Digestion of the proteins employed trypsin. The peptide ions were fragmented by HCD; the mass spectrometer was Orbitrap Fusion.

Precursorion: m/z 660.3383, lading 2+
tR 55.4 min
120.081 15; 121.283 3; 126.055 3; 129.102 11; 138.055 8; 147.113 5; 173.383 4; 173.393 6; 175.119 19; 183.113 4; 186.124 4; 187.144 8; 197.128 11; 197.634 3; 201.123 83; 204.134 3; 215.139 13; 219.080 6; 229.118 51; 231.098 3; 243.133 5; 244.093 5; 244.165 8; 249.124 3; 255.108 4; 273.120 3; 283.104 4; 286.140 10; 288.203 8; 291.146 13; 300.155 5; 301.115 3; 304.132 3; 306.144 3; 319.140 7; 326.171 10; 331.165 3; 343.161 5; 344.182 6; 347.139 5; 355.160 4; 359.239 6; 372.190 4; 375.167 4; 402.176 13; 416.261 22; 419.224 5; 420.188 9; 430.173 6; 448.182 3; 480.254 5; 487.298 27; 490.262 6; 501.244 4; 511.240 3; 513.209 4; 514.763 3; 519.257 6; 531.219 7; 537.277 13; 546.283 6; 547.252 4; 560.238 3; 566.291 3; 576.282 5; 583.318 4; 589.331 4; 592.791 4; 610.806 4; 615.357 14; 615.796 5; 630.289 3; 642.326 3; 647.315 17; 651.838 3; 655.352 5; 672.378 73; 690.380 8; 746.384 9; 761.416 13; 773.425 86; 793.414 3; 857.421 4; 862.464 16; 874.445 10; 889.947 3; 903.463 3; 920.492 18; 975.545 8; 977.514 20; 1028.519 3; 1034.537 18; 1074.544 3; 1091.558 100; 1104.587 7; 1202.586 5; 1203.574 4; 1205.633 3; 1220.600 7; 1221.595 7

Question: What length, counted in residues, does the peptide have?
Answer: Length: 14 residues.

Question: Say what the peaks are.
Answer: 175.12 -> y1 +R, 288.20 -> y2 +I, 359.24 -> y3 +A, 416.26 -> y4 +G, 487.30 -> y5 +A, 615.36 -> y6 +Q, 672.38 -> y7 +G, 773.43 -> y8 +T, 920.49 -> y9 +F, 977.51 -> y10 +G, 1034.54 -> y11 +G, 1091.56 -> y12 +G, 546.28 -> y12^2, 1220.60 -> y13 +E, 610.81 -> y13^2, 229.12 -> b2 +VE, 286.14 -> b3 +G, 343.16 -> b4 +G, 547.25 -> b6 +GF, 655.35 -> y7-NH3, 903.46 -> y9-NH3, 480.25 -> y10-H2O^2, 537.28 -> y12-H2O^2, 1202.59 -> y13-H2O, 1203.57 -> y13-NH3, 630.29 -> b7-H2O, 201.12 -> a2, 519.26 -> a6, 244.09 -> internal-EGG, 249.12 -> internal-FT, 301.12 -> internal-EGGG, 306.14 -> internal-GFT, 319.14 -> internal-GGGF, 120.08 -> immonium F, 1221.60 -> y13 isotope

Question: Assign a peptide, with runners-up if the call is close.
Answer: {"VEGGGFTGQAGAIR": 0.99}

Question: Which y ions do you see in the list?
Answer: y1, y2, y3, y4, y5, y6, y7, y8, y9, y10, y11, y12 and y13.